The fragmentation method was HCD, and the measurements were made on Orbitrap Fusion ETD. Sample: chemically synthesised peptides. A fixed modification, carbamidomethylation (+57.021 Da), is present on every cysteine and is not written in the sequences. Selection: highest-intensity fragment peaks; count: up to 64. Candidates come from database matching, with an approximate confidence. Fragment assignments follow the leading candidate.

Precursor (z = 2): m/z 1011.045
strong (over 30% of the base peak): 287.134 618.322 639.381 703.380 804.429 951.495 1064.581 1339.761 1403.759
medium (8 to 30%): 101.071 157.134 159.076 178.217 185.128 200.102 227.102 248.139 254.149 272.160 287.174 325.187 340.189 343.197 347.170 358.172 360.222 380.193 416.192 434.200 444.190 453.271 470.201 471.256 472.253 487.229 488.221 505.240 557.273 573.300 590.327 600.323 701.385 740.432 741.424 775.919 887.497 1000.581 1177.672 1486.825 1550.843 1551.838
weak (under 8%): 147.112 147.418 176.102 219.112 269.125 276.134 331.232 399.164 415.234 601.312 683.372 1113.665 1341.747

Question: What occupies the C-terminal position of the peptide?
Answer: K, that is, lysine.

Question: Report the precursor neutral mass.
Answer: 2020.075 Da, which is the difference m/z − 1.00728 multiplied by 2.

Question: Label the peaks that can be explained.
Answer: 147.112 (y1+ +K), 331.232 (y3+ +AI), 703.380 (y6+ +PM(+15.99)Q), 804.429 (y7+ +T), 951.495 (y8+ +F), 1064.581 (y9+ +L), 1177.672 (y10+ +L), 1403.759 (y12+ +PE), 1550.843 (y13+ +F), 775.919 (y13++), 185.128 (b2+ +AI), 272.160 (b3+ +S), 343.197 (b4+ +A), 471.256 (b5+ +Q), 618.322 (b6+ +F), 639.381 (y6-CH4SO+), 740.432 (y7-CH4SO+), 887.497 (y8-CH4SO+), 1000.581 (y9-CH4SO+), 1113.665 (y10-CH4SO+), 1339.761 (y12-CH4SO+), 1486.825 (y13-CH4SO+), 254.149 (b3-H2O+), 325.187 (b4-H2O+), 157.134 (a2+), 590.327 (a6+), 159.076 (int SA), 200.102 (int AQ), 227.102 (int PE), 248.139 (int QF-CO), 269.125 (int SAQ-H2O), 276.134 (int QF), 287.134 (int SAQ), 340.189 (int PEL), 347.170 (int AQF), 434.200 (int SAQF), 444.190 (int PM(+15.99)QA), 453.271 (int PELL), 557.273 (int PM(+15.99)QAI), 701.385 (int PELLFT), 101.071 (imm. Q), 472.253 (b5+ iso1), 741.424 (y7-CH4SO+ iso1), 1551.838 (y13+ iso1)

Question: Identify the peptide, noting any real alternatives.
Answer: AISAQFPELLFTPM(+15.99)QAIK
ID confidence: very high, 98%

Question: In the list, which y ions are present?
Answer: y1, y3, y6, y7, y8, y9, y10, y12 and y13.

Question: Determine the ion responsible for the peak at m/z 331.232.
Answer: What appears at m/z 331.232 is y3+, namely the last 3 residues (AIK), charge 1+.